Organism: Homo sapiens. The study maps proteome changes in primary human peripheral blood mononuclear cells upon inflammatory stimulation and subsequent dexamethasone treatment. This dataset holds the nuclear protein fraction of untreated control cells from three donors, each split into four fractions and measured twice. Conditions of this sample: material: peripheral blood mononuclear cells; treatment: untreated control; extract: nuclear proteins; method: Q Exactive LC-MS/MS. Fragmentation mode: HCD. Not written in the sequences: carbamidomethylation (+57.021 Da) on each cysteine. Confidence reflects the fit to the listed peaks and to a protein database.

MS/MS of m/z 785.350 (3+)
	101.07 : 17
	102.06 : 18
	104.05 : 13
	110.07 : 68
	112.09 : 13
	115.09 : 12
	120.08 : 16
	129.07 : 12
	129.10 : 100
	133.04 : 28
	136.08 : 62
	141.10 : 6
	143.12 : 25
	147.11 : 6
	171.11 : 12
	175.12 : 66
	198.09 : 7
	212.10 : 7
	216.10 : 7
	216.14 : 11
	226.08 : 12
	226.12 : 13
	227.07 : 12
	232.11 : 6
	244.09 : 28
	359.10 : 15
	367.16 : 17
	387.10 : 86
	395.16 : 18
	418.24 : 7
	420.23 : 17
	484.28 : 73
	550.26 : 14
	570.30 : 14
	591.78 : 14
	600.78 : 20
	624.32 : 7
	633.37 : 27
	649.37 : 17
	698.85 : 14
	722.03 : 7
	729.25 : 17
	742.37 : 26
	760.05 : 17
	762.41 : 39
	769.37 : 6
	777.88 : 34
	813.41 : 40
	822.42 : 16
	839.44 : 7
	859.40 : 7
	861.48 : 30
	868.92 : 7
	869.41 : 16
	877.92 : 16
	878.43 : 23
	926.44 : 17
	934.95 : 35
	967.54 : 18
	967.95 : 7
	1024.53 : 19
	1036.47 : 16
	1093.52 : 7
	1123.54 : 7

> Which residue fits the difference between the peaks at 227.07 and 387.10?
The match is cysteine (C) with carbamidomethylation: gap 160.03, residue mass 160.03.

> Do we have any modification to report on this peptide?
Yes. To be listed: cyclisation to pyroglutamate on the N-terminus.

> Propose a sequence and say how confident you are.
[Gln->pyro-Glu]-QDCVNEAASQEGDKPQGPRER, probability 0.99

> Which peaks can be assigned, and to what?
{"immonium Q": 101.07, "immonium E": 102.06, "immonium R-NH3": 112.09, "immonium C(cam)": 133.04, "y_1": 175.12, "SQ-H2O internal": 198.09, "SQ internal": 216.10, "NE-H2O internal": 226.08, "PQ internal": 226.12, "b_2": 227.07, "NE internal": 244.09, "a_3": 359.10, "b_3": 387.10, "y_7(2+)": 420.23, "y_8(2+)": 484.28, "y_10(2+)": 570.30, "y_12(2+)": 698.85, "b_6": 729.25, "y_13(2+)": 742.37, "y_14-NH3(2+)": 769.37, "y_14(2+)": 777.88, "y_15(2+)": 813.41, "y_7-NH3": 822.42, "y_7": 839.44, "y_16-H2O(2+)": 868.92, "y_16-NH3(2+)": 869.41, "y_16(2+)": 877.92, "y_16(2+) 13C": 878.43, "y_17-NH3(2+)": 926.44, "y_17(2+)": 934.95, "y_8": 967.54}

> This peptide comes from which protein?
GTPase IMAP family member 8 (GIMAP8, Q8ND71), residues 212 to 232.

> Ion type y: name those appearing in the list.
y1, y7, y8, y10, y12, y13, y14, y15, y16 and y17.